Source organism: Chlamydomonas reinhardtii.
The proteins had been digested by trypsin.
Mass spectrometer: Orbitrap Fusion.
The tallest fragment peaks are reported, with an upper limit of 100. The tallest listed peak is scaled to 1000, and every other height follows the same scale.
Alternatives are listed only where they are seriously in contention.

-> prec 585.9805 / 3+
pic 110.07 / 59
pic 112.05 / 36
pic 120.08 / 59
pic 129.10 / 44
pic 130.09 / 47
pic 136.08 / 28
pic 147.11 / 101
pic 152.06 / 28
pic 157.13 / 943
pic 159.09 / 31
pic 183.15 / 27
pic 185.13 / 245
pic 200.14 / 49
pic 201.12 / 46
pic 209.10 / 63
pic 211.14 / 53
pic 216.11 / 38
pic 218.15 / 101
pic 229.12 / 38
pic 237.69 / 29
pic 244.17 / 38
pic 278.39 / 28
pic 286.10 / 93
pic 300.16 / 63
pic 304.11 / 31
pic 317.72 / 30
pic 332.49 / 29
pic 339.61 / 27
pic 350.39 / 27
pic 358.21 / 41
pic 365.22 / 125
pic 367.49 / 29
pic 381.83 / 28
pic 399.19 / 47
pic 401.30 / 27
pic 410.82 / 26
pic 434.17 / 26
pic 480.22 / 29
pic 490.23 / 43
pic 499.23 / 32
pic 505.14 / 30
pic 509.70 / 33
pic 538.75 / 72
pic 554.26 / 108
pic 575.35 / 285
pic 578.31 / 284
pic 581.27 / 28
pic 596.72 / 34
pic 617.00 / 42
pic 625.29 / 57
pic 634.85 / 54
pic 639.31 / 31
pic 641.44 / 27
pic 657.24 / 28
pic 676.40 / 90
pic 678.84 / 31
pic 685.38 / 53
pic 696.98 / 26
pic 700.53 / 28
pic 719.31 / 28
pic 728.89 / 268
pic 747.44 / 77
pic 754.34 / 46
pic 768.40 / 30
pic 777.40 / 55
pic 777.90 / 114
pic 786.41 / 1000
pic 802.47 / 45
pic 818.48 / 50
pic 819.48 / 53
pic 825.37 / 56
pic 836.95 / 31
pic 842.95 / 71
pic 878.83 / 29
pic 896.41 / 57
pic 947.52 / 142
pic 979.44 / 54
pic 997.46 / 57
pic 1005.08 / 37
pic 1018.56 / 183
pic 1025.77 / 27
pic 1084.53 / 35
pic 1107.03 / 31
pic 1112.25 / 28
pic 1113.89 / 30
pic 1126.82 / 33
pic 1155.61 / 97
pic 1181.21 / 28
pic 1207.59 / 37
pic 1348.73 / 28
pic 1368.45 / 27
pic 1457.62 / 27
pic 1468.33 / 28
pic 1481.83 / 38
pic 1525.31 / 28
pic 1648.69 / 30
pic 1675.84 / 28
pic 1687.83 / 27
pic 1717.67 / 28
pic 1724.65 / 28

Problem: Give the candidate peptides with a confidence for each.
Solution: ALDSTIHAEAATPLFAK (99%)

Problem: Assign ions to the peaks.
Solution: imm H = 110.07, imm F = 120.08, y1-H2O = 129.10, y1-NH3 = 130.09, y1 = 147.11, a2 = 157.13, internal-PL-CO = 183.15, b2 = 185.13, y2-H2O = 200.14, y2-NH3 = 201.12, internal-HA = 209.10, internal-PL = 211.14, y2 = 218.15, internal-LD = 229.12, internal-DST-H2O = 286.10, b3 = 300.16, internal-DST = 304.11, internal-PLF = 358.21, y3 = 365.22, y5 = 575.35, y11²⁺ = 578.31, y12²⁺ = 634.85, y6 = 676.40, y13²⁺ = 685.38, y14²⁺ = 728.89, y7 = 747.44, y15-H2O²⁺ = 777.40, y15²⁺ = 786.41, y8 = 818.48, y16²⁺ = 842.95, y9 = 947.52, y10 = 1018.56, y11 = 1155.61

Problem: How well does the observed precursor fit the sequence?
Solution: Referenced to the computed m/z of 585.9807, the error is -0.4 ppm.

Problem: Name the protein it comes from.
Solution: PB1 domain-containing protein (CHLRE_10g430501v5, A0A2K3D9U2), residues 376 to 392.

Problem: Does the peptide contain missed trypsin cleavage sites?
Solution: None.

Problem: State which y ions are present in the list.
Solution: y1, y2, y3, y5, y6, y7, y8, y9, y10, y11, y12, y13, y14, y15 and y16.